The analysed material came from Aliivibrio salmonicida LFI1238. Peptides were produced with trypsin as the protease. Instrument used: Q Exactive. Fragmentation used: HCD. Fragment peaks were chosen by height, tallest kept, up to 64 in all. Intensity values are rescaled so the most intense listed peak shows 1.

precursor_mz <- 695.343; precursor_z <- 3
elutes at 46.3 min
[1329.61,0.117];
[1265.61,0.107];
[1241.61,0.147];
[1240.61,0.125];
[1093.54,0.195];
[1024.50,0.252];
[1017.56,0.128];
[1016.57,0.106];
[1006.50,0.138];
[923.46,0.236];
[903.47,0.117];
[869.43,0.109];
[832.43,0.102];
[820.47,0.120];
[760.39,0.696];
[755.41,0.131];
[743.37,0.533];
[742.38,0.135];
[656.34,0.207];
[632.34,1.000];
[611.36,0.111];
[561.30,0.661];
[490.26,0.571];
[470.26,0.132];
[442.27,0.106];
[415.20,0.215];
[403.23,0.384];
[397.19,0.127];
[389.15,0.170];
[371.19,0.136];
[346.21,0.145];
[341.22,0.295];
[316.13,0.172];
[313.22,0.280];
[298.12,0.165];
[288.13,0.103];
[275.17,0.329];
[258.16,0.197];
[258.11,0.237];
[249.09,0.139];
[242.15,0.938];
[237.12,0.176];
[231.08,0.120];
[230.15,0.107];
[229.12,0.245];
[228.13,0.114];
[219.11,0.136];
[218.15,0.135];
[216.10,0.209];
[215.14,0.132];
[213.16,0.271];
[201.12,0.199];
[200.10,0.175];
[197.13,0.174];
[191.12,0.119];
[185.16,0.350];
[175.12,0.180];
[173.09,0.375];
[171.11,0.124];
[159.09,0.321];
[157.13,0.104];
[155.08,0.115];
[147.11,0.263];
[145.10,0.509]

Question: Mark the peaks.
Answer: y1 147.11, y2 218.15, y3 275.17, y4 346.21, y5 403.23, y6 490.26, y7 561.30, y8 632.34, y9 760.39, y10 923.46, y11 1024.50, y14 1329.61, b3 242.15, b4 341.22, b5 470.26, b6 656.34, b7 755.41, y2-NH3 201.12, y6-NH3^2 237.12, y9-H2O 742.38, y9-NH3 743.37, y11-H2O 1006.50, y14-CH4SO 1265.61, a4 313.22, a5 442.27, internal GL 171.11, internal LV-CO 185.16, internal QA 200.10, internal LV 213.16, internal ASG 216.10, internal VE 229.12, internal M[Oxidation]T-H2O 231.08, internal M[Oxidation]T 249.09, internal EW-CO 288.13, internal EW-H2O 298.12, internal EW 316.13, internal VEW-H2O 397.19, internal VEW 415.20, imm W 159.09

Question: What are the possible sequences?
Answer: AGLVEWVSAM[Oxidation]TYQAASGAGAK
Confidence: high, 99%